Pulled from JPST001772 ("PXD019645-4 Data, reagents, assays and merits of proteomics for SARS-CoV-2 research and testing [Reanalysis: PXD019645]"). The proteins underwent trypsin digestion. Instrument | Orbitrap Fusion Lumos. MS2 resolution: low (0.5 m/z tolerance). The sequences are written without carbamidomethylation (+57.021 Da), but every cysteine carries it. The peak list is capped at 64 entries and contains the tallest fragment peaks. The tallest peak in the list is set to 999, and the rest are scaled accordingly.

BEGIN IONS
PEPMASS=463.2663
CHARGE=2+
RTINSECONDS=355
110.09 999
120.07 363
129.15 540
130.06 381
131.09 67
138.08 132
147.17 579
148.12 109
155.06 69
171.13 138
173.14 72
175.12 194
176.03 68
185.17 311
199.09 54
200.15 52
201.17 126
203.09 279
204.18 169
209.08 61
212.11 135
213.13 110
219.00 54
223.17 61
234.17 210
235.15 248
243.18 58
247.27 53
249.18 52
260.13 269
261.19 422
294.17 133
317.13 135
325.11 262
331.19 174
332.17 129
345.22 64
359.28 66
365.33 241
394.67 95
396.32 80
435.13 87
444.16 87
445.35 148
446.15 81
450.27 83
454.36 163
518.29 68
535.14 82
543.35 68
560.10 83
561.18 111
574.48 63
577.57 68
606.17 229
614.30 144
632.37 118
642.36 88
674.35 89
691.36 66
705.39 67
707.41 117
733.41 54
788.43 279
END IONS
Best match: HPNIVAFK
P(correct): 99%
Runners-up: n/a
PTMs: none
Monoisotopic mass: 924.5181 Da
Mass error: -0.1 ppm
Cleavages seen: 5 of 7
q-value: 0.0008
Residues the ladder does not order: N3-V5
Explained peaks: 120.07: F immonium, 129.15: y1-H2O, 147.17: y1, 235.15: b2, 294.17: y2, 331.19: b3-H2O, 365.33: y3, 454.36: p-H2O++, 543.35: b5-H2O, 614.30: b6-H2O, 632.37: b6, 691.36: y6, 788.43: y7